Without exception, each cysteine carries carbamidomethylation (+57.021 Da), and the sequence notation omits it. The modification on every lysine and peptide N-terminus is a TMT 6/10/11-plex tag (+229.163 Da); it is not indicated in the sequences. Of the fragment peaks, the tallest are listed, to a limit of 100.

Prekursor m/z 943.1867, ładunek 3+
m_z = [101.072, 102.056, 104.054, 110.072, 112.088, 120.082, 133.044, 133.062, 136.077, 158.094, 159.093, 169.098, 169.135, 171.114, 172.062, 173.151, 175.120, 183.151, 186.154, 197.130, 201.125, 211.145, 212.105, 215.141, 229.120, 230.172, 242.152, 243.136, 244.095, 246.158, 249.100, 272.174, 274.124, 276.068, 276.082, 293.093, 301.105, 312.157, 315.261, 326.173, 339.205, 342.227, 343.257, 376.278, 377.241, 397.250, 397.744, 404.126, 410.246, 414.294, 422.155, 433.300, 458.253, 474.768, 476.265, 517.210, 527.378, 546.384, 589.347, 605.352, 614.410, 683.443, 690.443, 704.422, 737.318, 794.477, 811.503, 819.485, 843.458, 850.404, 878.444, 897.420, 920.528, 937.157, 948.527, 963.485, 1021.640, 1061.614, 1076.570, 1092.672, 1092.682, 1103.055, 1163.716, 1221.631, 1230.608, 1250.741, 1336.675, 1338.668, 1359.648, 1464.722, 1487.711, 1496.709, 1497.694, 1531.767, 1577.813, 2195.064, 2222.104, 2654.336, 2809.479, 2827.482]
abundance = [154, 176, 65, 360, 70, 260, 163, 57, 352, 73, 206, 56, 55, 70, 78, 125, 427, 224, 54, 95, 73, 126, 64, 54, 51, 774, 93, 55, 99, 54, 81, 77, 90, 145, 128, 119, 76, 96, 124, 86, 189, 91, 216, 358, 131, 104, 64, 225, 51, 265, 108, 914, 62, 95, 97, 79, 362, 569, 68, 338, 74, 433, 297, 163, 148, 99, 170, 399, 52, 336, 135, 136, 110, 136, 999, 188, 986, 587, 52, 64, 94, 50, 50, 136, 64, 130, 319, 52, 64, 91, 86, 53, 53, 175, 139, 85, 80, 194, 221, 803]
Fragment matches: b6 at 948.527; y7 at 1021.640; y2 at 433.300; cleaved tag at 230.172; b7 at 1061.614; y3 at 546.384; y4 at 683.443; b5 at 819.485; b3 at 527.378; Imm-H at 110.072; y1 at 376.278; Imm-Y at 136.077; b9 at 1336.675; b4 at 690.443; b2 at 414.294; int(CDQ) at 404.126; int(PI-CO) at 183.151; b1 at 343.257; int(PIQ) at 339.205; Imm-E at 102.056; y5 at 811.503; Imm-C(cam) at 133.044; Imm-Q at 101.072; int(CD) at 276.068; b11 at 1577.813; y10 at 1250.741; int(PI) at 211.145; a1 at 315.261; a6 at 920.528; int(YEE) at 422.155; int(DQ) at 244.095; y5-NH3 at 794.477; int(PIQH) at 476.265; int(QL) at 242.152; y4^2 at 342.227; b10 at 1464.722; int(IC) at 274.124; int(ICDQ) at 517.210; int(LS) at 201.125; int(IG) at 171.114; int(PIQHI) at 589.347; y8 at 1092.672; y5-NH3^2 at 397.744; int(AP) at 169.098; int(EI) at 243.136; int(EI-CO) at 215.141; y9 at 1163.716
Best candidate: IAIYEEICDQLSAAPIQHIGK
Assignment confidence: almost certain, 99%
Calculated monoisotopic mass: 2826.5355 Da
Intensity explained: 63%
Backbone bonds with an ion: 18 of 20

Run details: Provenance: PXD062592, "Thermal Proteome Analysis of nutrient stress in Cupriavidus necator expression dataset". In terms of species, the sample is from Cupriavidus necator H16. Experimental condition: strain: H16; material: cells. Protein cleavage by trypsin. Spectrometer: Q Exactive. Fragment peaks have been charge-reduced to 1+ wherever their charge could be determined.